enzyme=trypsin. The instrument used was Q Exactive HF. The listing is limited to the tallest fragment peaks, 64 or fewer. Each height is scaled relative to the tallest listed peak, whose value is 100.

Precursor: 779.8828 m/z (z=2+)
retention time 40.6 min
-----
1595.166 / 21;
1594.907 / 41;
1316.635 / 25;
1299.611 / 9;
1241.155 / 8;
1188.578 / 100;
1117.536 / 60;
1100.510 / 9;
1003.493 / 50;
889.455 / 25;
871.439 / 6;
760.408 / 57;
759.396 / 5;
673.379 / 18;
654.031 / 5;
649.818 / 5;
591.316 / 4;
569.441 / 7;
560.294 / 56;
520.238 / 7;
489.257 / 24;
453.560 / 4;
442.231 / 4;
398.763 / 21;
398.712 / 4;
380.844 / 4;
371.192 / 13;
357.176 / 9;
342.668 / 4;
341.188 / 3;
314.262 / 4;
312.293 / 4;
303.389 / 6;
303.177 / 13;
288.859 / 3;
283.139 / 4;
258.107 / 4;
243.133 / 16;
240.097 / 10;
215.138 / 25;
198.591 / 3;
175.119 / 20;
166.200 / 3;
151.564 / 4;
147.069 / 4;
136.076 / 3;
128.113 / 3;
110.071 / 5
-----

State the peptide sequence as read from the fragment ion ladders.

Neutral mass 1557.751 Da (precursor m/z 779.8828, 2+).

y series from the C-terminal end, starting value H2O + H+ (19.018):
y1 175.119: +156.101 = R
y2 303.177: +128.058 = Q
y3 489.257: +186.080 = W
y4 560.294: +71.037 = A
y5 673.379: +113.085 = L/I
y6 760.408: +87.029 = S
y7 889.455: +129.047 = E
y8 1003.493: +114.038 = N
y9 1117.536: +114.043 = N
y10 1188.578: +71.042 = A
y11 1316.635: +128.057 = Q
The whole peptide (MH+) lies 242.12 above the last y ion, matching perhaps E + L/I, or K + N (order unknown)

The b-ion series, read from the N-terminus, with a start of 1.007 (one proton):
b2 243.133: +242.126 = perhaps E + L/I, or K + N (order unknown)
b3 371.192: +128.059 = Q
b4 442.231: +71.039 = A

So far the sequence reads [gap 242.126]QANNESLAWQR, with masses in place of the unread parts. I and L are not distinguished.

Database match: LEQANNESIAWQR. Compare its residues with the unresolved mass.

LE weighs 242.127, for the gap of 242.126.
Calculated mass 1557.754 Da; observed 1557.751 Da.

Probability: 0.99
Annotated peaks: 175.119 y_1; 215.138 a_2; 240.097 int. EQ-H2O; 243.133 b_2; 258.107 int. EQ; 303.177 y_2; 371.192 b_3; 442.231 b_4; 489.257 y_3; 560.294 y_4; 649.818 y_11-H2O++; 673.379 y_5; 760.408 y_6; 871.439 y_7-H2O; 889.455 y_7; 1003.493 y_8; 1100.510 y_9-NH3; 1117.536 y_9; 1188.578 y_10; 1299.611 y_11-NH3; 1316.635 y_11